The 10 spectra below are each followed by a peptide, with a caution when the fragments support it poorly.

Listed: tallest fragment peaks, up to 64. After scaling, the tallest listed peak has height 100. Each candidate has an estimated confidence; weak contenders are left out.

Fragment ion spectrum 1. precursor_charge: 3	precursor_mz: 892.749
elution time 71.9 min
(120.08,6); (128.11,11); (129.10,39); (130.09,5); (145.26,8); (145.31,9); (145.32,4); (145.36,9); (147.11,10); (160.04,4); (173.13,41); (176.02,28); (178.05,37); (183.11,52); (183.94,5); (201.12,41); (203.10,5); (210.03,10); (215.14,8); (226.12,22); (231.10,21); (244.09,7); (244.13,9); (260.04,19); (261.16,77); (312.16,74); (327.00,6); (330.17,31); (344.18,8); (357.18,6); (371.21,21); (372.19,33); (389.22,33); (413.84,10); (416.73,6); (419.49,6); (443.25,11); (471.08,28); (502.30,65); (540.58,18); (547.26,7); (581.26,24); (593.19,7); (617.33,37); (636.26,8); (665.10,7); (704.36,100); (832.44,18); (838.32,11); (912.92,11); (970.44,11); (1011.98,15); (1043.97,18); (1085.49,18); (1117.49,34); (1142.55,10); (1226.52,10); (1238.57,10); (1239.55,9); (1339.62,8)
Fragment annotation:
* 120.08 = imm F
* 129.10 = y1-H2O
* 130.09 = y1-NH3
* 147.11 = y1
* 173.13 = a2
* 183.11 = b2-H2O
* 201.12 = b2
* 203.10 = int(TE-CO)
* 231.10 = int(TE)
* 244.09 = int(NE)
* 244.13 = y2-NH3
* 261.16 = y2
* 312.16 = b3-H2O
* 330.17 = b3
* 344.18 = int(TEL)
* 357.18 = int(NEL)
* 371.21 = y3-H2O
* 372.19 = y3-NH3
* 389.22 = y3
* 416.73 = y7^2
* 443.25 = b4
* 502.30 = y4
* 547.26 = y9-H2O^2
* 617.33 = y5
* 704.36 = y6
* 832.44 = y7
* 912.92 = y15^2
* 970.44 = y16^2
* 1043.97 = y17^2
* 1085.49 = y18-CH4SO^2
* 1117.49 = y18^2
* 1226.52 = y10
* 1238.57 = y20^2
* 1339.62 = y11
Proposed peptide: VTELFM(+15.99)DNKNELDQC(+47.98)KSDLQNK
Probability correct: 0.85
Alternatives: anything else [0.15]
PTMs: oxidation on M6 and trioxidation on C15

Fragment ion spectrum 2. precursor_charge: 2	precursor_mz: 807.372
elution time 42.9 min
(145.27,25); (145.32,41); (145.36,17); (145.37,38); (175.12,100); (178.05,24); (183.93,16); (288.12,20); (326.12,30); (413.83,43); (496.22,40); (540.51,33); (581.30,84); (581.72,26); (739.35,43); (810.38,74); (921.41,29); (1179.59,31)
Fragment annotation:
* 175.12 = y1
* 288.12 = b3
* 326.12 = y2
* 496.22 = y4
* 739.35 = y6
* 810.38 = y7
* 1179.59 = y10
Proposed peptide: AESM(+15.99)LQQADKLGC(+47.98)R
Probability correct: 0.85
Alternatives: anything else [0.15]
PTMs: oxidation on M4 and trioxidation on C13

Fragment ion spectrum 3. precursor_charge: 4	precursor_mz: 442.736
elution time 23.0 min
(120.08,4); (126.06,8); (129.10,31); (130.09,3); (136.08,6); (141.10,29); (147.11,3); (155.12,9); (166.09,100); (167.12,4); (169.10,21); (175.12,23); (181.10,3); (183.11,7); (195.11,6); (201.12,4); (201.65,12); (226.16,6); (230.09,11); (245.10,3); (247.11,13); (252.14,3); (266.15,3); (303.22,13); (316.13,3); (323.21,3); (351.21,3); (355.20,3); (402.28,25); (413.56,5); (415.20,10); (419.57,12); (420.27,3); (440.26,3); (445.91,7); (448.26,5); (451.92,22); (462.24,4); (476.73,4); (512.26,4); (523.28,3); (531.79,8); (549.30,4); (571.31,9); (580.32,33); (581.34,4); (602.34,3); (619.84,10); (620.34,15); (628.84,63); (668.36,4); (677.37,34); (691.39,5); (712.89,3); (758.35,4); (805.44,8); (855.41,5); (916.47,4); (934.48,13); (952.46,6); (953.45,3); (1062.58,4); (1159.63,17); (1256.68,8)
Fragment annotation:
* 141.10 = int(PA-CO)
* 167.12 = int(PP-CO)
* 169.10 = int(PA)
* 175.12 = y1
* 183.11 = b2-CH4SO
* 195.11 = int(PP)
* 201.65 = y3^2
* 226.16 = int(PK)
* 245.10 = int(M(+15.99)P)
* 247.11 = b2
* 266.15 = int(PAP)
* 303.22 = y2
* 316.13 = int(M(+15.99)PA)
* 323.21 = int(PPK)
* 351.21 = b4-CH4SO
* 355.20 = int(PKE)
* 402.28 = y3
* 415.20 = b4
* 419.57 = y10^3
* 448.26 = b5-CH4SO
* 451.92 = y11^3
* 512.26 = b5
* 523.28 = y8-NH3^2
* 531.79 = y8^2
* 549.30 = int(PPPKE)
* 571.31 = y9-H2O^2
* 580.32 = y9^2
* 602.34 = y4-H2O
* 619.84 = y10-H2O^2
* 620.34 = y10-H2O^2 isotope
* 628.84 = y10^2
* 668.36 = y11-H2O^2
* 677.37 = y11^2
* 691.39 = y5
* 712.89 = y12^2
* 758.35 = int(PKENAW(+31.99))
* 805.44 = y6
* 916.47 = y7-H2O
* 934.48 = y7
* 1062.58 = y8
* 1159.63 = y9
* 1256.68 = y10
Proposed peptide: VM(+15.99)PAPPPKENAW(+31.99)VKR
Probability correct: 0.90
PTMs: oxidation on M2 and dioxidation on W12

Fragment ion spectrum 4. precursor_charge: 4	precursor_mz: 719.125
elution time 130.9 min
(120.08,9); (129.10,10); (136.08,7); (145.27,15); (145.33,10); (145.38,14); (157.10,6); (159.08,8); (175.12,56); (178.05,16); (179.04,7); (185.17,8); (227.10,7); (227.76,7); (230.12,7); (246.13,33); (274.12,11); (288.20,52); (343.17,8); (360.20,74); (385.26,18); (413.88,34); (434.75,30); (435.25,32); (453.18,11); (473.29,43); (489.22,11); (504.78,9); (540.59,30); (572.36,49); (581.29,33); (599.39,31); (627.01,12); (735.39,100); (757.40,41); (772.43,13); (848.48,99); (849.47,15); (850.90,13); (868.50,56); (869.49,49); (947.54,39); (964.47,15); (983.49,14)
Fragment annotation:
* 175.12 = y1
* 227.10 = int(PE)
* 246.13 = a2
* 274.12 = b2
* 360.20 = y4
* 473.29 = y5
* 572.36 = y6
* 735.39 = y7
* 757.40 = b6
* 848.48 = y8
* 947.54 = y9
* 983.49 = b8
Proposed peptide: C(+57.02)LLDRVPEEEKDTNVQVLM(+31.99)VLGAGR
Probability correct: 0.40
Alternatives: anything else [0.60]

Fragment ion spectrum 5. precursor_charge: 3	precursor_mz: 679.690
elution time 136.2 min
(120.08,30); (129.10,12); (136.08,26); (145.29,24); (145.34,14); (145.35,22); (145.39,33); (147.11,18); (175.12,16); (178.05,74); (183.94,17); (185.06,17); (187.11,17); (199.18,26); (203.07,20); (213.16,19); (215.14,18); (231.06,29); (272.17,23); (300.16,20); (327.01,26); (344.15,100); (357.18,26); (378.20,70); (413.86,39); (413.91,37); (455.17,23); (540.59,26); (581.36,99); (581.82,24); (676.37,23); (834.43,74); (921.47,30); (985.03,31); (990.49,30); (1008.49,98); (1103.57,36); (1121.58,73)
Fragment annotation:
* 129.10 = y1-H2O
* 147.11 = y1
* 187.11 = int(VS)
* 203.07 = a2
* 213.16 = int(IV)
* 231.06 = b2
* 344.15 = b3
* 378.20 = y4
* 676.37 = y7
* 834.43 = y9
* 921.47 = y10
* 990.49 = y11-H2O
* 1008.49 = y11
* 1103.57 = y12-H2O
* 1121.58 = y12
Proposed peptide: DDIVSTVSVLSSGTQAVSGSK
Probability correct: 0.90
PTMs: none

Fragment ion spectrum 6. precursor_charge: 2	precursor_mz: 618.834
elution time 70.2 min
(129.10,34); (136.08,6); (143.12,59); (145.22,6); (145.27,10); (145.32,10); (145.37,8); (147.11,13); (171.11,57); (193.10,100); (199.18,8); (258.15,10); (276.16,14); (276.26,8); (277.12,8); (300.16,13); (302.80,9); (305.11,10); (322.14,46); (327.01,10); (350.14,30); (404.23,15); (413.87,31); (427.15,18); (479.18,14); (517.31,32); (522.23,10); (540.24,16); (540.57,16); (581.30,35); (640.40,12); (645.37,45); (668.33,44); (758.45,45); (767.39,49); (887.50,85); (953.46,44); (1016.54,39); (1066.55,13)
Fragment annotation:
* 129.10 = y1-H2O
* 143.12 = a2
* 147.11 = y1
* 171.11 = b2
* 258.15 = y2-H2O
* 276.16 = y2
* 300.16 = int(LGE)
* 427.15 = y3
* 522.23 = y4-H2O
* 540.24 = y4
* 668.33 = y5
* 953.46 = y8
* 1066.55 = y9
Proposed peptide: AVLGEVKLC(+47.98)EK
Probability correct: 0.90
PTMs: trioxidation on C9

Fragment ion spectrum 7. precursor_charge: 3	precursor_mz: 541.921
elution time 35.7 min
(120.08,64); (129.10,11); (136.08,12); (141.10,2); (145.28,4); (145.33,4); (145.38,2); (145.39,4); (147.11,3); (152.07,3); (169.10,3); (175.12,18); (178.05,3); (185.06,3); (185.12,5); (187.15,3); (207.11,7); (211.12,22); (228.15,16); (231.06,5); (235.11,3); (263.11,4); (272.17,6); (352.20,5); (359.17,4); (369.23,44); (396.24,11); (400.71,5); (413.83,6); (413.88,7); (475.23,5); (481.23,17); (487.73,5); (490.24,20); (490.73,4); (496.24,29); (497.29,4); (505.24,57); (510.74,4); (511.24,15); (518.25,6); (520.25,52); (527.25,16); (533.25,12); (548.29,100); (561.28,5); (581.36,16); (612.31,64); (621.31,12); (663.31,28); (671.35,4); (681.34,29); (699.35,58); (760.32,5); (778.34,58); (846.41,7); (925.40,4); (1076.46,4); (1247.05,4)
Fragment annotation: none
Proposed peptide: unknown

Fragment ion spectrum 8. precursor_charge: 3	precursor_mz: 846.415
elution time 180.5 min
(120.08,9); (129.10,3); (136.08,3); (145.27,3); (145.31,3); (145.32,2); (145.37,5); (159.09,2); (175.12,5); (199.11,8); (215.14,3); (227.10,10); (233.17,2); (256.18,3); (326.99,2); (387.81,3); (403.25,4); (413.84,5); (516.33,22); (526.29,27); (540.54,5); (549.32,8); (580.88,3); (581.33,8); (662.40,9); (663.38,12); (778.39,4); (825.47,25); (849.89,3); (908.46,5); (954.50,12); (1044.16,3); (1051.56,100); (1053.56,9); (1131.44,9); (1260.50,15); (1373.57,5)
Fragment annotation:
* 120.08 = imm F
* 136.08 = imm Y
* 175.12 = y1
* 199.11 = int(PE-CO)
* 227.10 = int(PE)
* 256.18 = b2
* 403.25 = b3
* 516.33 = b4
* 526.29 = y8^2
* 549.32 = y4
* 662.40 = y5
* 663.38 = b5
* 778.39 = b6
* 825.47 = y6
* 954.50 = y7
* 1051.56 = y8
* 1131.44 = b9
* 1260.50 = b10
* 1373.57 = b11
Proposed peptide: RVFIM(+15.99)DSC(+47.98)DELIPEYLNFIR
Probability correct: 0.85
Alternatives: anything else [0.15]
PTMs: oxidation on M5 and trioxidation on C8

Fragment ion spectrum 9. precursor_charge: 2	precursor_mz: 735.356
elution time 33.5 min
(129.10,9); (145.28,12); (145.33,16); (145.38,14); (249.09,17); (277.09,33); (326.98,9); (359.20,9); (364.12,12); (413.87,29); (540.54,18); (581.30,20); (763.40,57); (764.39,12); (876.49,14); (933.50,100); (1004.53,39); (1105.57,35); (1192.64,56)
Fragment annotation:
* 249.09 = a2
* 277.09 = b2
* 359.20 = y3
* 364.12 = b3
* 763.40 = y7
* 876.49 = y8
* 933.50 = y9
* 1004.53 = y10
* 1105.57 = y11
* 1192.64 = y12
Proposed peptide: M(+15.99)ESTAGITTTTSPR via the M+1 peak
Probability correct: 0.99
PTMs: oxidation on M1

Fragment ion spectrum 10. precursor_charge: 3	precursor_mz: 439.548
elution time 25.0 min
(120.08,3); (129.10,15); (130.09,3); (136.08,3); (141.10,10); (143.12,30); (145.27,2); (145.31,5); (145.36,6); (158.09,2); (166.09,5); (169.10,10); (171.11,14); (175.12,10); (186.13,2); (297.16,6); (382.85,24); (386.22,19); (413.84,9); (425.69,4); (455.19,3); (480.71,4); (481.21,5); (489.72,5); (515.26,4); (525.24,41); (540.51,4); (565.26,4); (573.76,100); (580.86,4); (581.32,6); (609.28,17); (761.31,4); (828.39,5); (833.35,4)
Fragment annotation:
* 141.10 = int(AP-CO)
* 143.12 = a2
* 158.09 = y1-NH3
* 169.10 = int(AP)
* 171.11 = b2
* 175.12 = y1
* 297.16 = int(PAQ)
* 382.85 = y11^3
* 386.22 = y4
* 425.69 = y8^2
* 480.71 = y9-H2O^2
* 481.21 = y9-NH3^2
* 489.72 = y9^2
* 515.26 = y5
* 525.24 = y10^2
* 573.76 = y11^2
* 609.28 = y12^2
* 833.35 = y8-NH3
Proposed peptide: VAPAQPSEEGPGR with a sodium ion in place of a proton (+21.982 Da) (unlocalised)
Probability correct: 0.90

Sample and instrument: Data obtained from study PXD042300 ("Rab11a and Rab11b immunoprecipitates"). The analysed material came from Homo sapiens. HEK293T cells transiently transfected with 3xFLAG-RAB11A or -RAB11B; lysates immunoprecipitated with anti-FLAG M2 agarose; SDS-PAGE, Sypro Ruby stain, gel cut into bands; in-gel trypsin digestion, C18 desalting; LC-MS/MS on Q Exactive HF. Conditions of this sample: strain: HEK293T; material: cell lysate immunoprecipitate; genotype: transient overexpression of 3xFLAG-RAB11A; treatment: pull-down bait: FLAG-RAB11A; extract: anti-FLAG M2 immunoprecipitate, SDS-PAGE in-gel trypsin digest. The proteins were cleaved with trypsin. The fragmentation method was HCD, and the measurements were made on Q Exactive HF.